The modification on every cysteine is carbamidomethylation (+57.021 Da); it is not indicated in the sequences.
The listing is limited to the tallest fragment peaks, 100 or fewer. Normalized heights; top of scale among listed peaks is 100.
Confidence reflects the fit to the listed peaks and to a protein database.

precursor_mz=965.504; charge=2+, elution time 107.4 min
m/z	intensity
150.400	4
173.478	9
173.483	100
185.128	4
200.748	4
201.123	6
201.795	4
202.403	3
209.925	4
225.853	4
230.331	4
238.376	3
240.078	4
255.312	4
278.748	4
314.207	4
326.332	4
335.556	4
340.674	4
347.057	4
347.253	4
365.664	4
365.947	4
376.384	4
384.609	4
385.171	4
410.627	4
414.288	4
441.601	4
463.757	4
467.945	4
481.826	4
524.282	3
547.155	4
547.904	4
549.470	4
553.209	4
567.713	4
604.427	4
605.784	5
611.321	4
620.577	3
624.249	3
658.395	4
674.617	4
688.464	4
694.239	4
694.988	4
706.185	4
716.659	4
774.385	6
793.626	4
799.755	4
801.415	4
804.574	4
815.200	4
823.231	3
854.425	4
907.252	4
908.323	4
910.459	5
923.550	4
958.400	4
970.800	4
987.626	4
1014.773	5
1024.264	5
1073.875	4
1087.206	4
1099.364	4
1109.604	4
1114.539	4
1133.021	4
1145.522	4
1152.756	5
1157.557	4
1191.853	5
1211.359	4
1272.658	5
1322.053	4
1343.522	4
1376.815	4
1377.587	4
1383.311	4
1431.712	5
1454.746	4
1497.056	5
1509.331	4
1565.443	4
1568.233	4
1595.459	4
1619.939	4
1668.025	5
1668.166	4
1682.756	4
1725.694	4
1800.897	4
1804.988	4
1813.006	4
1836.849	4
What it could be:
1) SLIANPPVGM[Oxidation]IYPSAEALA, probability 0.35
2) something unlisted, probability 0.65
Fragment ions: 201.123: b2 | 1431.712: y14 | 1272.658: b12 | 314.207: b3 | 1109.604: b11 | 185.128: y2-H2O

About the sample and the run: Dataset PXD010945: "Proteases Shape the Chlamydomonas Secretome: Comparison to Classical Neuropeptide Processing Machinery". The biological source of the sample is Chlamydomonas reinhardtii. Experimental condition: material: soluble secretome of mating gametes; extract: SDS-PAGE gel slice, tryptic digest. Digestion was done with trypsin. Spectra were acquired by HCD fragmentation; the instrument was Orbitrap Fusion.